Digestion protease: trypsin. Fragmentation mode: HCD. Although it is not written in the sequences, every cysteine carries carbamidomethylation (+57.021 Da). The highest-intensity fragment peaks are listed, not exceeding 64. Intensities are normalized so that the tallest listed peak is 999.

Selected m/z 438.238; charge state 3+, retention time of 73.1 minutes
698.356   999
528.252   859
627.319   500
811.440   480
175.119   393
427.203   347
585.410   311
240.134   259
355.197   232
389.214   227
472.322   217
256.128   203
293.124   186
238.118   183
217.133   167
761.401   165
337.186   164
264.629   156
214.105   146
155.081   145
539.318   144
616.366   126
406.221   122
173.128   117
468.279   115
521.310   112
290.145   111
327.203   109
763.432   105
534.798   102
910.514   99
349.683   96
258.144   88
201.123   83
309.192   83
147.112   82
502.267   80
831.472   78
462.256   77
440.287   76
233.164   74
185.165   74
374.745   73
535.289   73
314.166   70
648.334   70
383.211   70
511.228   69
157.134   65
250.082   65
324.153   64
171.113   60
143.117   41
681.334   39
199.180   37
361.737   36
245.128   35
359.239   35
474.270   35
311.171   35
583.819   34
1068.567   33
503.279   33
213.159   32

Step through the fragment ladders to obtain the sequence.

From precursor m/z 438.238 and charge 3+, the neutral mass comes to 1311.692 Da.

y series, reading in from the C-terminus, initial value water plus a proton (19.018):
y1 175.119: +156.101 = R
y2 290.145: +115.026 = D
y3 427.203: +137.058 = H
y4 528.252: +101.049 = T
y5 627.319: +99.067 = V
y6 698.356: +71.037 = A
y7 811.440: +113.084 = L/I
y8 910.514: +99.074 = V
y10 1068.567: +158.053 = a mass that would fit A + S, or G + T
Taking the last y ion from MH+ leaves 244.13 = a mass that would fit F + P, or L/I + M

The b series is read from the N-terminus and starts from a proton (1.007):
b2 245.128: +244.121 = a mass that would fit F + P, or L/I + M
b ion 502.267: +257.139 = a mass that would fit E + K, or R + T

Combined: (244.121 Da)(158.053 Da)VLAVTHDR. These steps give only the mass of each gap. Any L could be I.

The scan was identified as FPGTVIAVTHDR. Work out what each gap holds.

FP accounts for the 244.121 gap (calc. 244.121).
GT accounts for the 158.053 gap (calc. 158.069).
The peptide's calculated mass is 1311.694 Da.

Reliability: confident, 99%
Fragment assignments:
- y6, 698.356
- y4, 528.252
- y5, 627.319
- y7, 811.440
- y1, 175.119
- y3, 427.203
- int(GTV-H2O), 240.134
- int(PGTV), 355.197
- y11+++, 389.214
- int(PGT), 256.128
- int(PGT-H2O), 238.118
- a2, 217.133
- y4++, 264.629
- y3++, 214.105
- int(PG), 155.081
- int(PGTVIA), 539.318
- y7++, 406.221
- int(TV-CO), 173.128
- int(PGTVI), 468.279
- y2, 290.145
- y10++, 534.798
- y8, 910.514
- y6++, 349.683
- int(GTV), 258.144
- int(TV), 201.123
- b5, 502.267
- int(VI-CO), 185.165
- y5++, 314.166
- y4-NH3, 511.228
- int(AV), 171.113
- int(AV-CO), 143.117
- y6-NH3, 681.334
- b2, 245.128
- a5, 474.270
- y10, 1068.567
- b10-H2O++, 503.279
- int(VI), 213.159